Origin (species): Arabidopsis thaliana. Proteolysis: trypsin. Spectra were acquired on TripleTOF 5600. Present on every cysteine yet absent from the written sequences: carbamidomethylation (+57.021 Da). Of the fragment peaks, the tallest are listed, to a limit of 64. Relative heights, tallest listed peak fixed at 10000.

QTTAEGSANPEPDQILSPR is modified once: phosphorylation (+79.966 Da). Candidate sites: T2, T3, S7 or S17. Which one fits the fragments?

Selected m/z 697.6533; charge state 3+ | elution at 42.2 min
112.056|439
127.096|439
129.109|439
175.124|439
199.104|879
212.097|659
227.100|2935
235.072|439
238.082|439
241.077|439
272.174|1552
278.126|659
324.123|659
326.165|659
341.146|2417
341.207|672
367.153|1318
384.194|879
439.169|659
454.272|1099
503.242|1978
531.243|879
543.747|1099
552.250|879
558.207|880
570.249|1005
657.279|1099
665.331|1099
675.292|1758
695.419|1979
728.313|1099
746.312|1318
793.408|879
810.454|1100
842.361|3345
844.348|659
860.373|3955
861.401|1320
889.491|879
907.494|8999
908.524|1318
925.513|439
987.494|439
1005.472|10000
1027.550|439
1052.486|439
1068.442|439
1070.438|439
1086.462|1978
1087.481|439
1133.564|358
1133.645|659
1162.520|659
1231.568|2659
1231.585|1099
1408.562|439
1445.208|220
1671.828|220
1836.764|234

Judged by b9 at 860.373, y8 at 1005.472 and y10 at 1231.568, the fit is to S17 and not to S7. Checked against b9 at 860.373, y8 at 1005.472 and y10 at 1231.568: S17 fits, no fit for T3. A modification at S17 accounts for b9 at 860.373, y8 at 1005.472 and y10 at 1231.568, whereas one at T2 does not. S17 bears the modification, and the peptide is QTTAEGSANPEPDQILS[+79.9663]PR.

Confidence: very strong, 99%
Assignments:
y8	1005.472
y8-H3PO4	907.494
b9	860.373
b9-H2O	842.361
internal-PE	227.100
y10	1231.568
internal-NPE	341.146
y6-H3PO4	695.419
y8^2	503.242
b11	1086.462
b7	675.292
y2	272.174
y7-H3PO4	810.454
y4-H3PO4	454.272
b7-H2O	657.279
y5	665.331
b8-H2O	728.313
b6-H2O	570.249
b4-H2O	384.194
b5	531.243
y4	552.250
y6	793.408
y3	439.169
b11-H2O	1068.442